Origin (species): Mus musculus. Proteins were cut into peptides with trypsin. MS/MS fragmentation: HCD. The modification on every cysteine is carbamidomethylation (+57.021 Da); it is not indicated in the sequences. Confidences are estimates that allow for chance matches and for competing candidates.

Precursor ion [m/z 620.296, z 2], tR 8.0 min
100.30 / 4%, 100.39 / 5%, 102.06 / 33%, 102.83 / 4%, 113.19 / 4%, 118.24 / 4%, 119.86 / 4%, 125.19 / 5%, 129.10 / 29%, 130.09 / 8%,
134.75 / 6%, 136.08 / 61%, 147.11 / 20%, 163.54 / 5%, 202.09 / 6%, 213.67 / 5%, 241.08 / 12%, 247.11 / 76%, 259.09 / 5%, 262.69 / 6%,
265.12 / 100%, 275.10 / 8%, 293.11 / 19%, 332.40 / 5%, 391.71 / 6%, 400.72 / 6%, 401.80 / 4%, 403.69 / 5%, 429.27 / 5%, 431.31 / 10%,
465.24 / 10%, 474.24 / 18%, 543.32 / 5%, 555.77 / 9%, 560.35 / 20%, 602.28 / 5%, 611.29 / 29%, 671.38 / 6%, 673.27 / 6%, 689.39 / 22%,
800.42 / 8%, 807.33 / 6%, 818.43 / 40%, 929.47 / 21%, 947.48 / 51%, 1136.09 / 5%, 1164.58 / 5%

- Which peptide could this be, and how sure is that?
  EYEEEERKK (99%)

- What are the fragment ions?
  a1+: 102.06
y1-H2O+: 129.10
y1-NH3+: 130.09
Imm-Y: 136.08
y1+: 147.11
internal EE-H2O: 241.08
internal EE: 259.09
a2+: 265.12
b2-H2O+: 275.10
b2+: 293.11
y6-H2O++: 400.72
y3+: 431.31
y7-H2O++: 465.24
y7++: 474.24
y4-NH3+: 543.32
y8++: 555.77
y4+: 560.35
precursor-H2O++: 611.29
y5-H2O+: 671.38
y5+: 689.39
y6-H2O+: 800.42
y6+: 818.43
y7-H2O+: 929.47
y7+: 947.48

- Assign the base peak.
  The peak at m/z 265.12 is assigned to a2+, which represents the first 2 residues (EY), charge 1+, minus CO.

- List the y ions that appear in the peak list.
  y1, y3, y4, y5, y6, y7 and y8.

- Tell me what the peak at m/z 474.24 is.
  The ion y7++ accounts for m/z 474.24: the last 7 residues (EEEERKK), charge 2+.

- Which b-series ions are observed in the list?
  b2.